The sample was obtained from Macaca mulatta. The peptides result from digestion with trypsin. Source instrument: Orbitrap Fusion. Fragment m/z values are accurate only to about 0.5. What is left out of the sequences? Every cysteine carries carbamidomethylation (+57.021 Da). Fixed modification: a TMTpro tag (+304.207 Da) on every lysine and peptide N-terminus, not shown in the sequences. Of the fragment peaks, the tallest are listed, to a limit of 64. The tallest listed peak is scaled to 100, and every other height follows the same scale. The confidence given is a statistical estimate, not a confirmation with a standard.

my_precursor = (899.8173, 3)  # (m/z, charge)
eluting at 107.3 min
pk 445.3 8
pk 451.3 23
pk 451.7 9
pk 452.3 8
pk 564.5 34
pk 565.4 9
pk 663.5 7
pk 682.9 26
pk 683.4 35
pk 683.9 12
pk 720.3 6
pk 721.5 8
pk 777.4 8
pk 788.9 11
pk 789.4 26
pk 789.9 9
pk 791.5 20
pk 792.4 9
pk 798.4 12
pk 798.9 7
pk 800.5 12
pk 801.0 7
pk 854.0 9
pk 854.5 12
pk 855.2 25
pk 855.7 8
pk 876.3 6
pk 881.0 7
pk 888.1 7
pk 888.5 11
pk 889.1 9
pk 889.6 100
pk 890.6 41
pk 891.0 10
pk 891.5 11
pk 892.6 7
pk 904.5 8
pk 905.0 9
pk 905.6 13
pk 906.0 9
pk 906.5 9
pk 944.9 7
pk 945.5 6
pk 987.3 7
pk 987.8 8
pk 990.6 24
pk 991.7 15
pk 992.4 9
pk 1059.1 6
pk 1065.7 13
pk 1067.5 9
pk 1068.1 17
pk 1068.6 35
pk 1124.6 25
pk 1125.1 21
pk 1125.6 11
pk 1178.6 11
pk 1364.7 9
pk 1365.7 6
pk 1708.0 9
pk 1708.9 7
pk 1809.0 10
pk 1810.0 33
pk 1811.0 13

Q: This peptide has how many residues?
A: The peptide is 18 residues long.

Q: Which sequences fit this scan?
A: SEQAALCNWTELTPEVLK
Estimated probability: 0.99

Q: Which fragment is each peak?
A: 889.6: y(5), 890.6: y(5) 13C, 564.5: y(2), 682.9: b(9)++, 990.6: y(6), 451.3: y(1), 791.5: b(5), 991.7: y(6) 13C, 854.5: b(12)++, 888.5: y(12)-H2O++, 788.9: b(11)-H2O++, 1178.6: b(8), 1809.0: b(13), 1364.7: b(9), 905.0: b(13)++, 1708.0: b(12), 565.4: y(2) 13C, 792.4: b(5) 13C, 1067.5: b(16)++, 904.5: b(6), 445.3: y(5)++, 1708.9: b(12) 13C, 663.5: y(3), 1365.7: b(9) 13C, 720.3: b(4)